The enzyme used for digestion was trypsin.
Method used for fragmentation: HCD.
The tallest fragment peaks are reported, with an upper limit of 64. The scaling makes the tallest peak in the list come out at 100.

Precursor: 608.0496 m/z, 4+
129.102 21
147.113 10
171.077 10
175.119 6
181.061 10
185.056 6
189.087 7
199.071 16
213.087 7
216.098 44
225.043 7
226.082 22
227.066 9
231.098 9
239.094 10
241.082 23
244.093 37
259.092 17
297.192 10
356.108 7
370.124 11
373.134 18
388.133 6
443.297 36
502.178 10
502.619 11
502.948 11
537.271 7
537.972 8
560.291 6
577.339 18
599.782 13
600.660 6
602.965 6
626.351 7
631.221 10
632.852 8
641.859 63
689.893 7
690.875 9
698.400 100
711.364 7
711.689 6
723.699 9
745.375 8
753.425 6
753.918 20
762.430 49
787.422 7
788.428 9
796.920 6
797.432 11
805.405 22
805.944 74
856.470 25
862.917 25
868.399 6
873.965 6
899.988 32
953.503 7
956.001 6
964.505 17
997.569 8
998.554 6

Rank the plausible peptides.
NEEEESTSQIERPLSQEPAKK
Assignment confidence: very high, 99%

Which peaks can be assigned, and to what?
698.400 → y12++
805.944 → y14++
641.859 → y11++
762.430 → y13++
216.098 → a2+
244.093 → b2+
443.297 → y4+
899.988 → y16++
856.470 → y15++
241.082 → int EE-H2O
226.082 → b2-H2O+
129.102 → y1-H2O+
753.918 → y13-NH3++
373.134 → b3+
577.339 → y10++
964.505 → y17++
259.092 → int EE
797.432 → y14-NH3++
370.124 → int EEE-H2O
297.192 → int PAK
502.178 → b4+
171.077 → int ST-H2O
147.113 → y1+
631.221 → b5+
227.066 → b2-NH3+
231.098 → int EE-CO
632.852 → y11-H2O++
997.569 → y9+
189.087 → int ST
689.893 → y12-NH3++
356.108 → b3-NH3+
753.425 → y13-H2O++
388.133 → int EEE
956.001 → y17-NH3++

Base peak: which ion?
At m/z 698.400 the ion is y12++, which denotes the last 12 residues (IERPLSQEPAKK), charge 2+.

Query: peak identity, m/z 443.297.
It is y4+ at m/z 443.297: the last 4 residues (PAKK), charge 1+.